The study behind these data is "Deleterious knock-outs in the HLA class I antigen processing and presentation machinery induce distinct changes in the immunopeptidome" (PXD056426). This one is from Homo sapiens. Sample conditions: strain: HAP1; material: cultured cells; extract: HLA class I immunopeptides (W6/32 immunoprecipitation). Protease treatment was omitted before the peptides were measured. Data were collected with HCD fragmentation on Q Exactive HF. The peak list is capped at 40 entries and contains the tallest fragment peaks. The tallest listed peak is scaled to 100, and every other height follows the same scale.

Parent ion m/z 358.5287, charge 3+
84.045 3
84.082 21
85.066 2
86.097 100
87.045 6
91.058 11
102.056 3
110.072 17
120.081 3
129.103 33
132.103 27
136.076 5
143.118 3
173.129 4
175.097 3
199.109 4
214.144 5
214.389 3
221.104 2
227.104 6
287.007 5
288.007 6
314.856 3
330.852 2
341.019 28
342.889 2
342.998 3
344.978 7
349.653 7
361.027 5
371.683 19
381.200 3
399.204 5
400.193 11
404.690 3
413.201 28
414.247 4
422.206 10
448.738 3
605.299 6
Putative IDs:
1) KM[Oxidation]SEIHTVL (0.95)
Calculated mass: 1072.5587 Da; Explained intensity: 55%; Backbone bonds with an ion: 4 of 8; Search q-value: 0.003; Taxon: Homo sapiens; Neutral mass: 1072.564 Da; Order taken from the database: K1-I5
Explained peaks: 84.045 (immonium E-H2O); 84.082 (immonium K-NH3); 86.097 (immonium L/I); 102.056 (immonium E); 110.072 (immonium H); 132.103 (y1); 371.683 (b6(2+)); 413.201 (b7-H2O(2+)); 422.206 (b7(2+)); 605.299 (b5)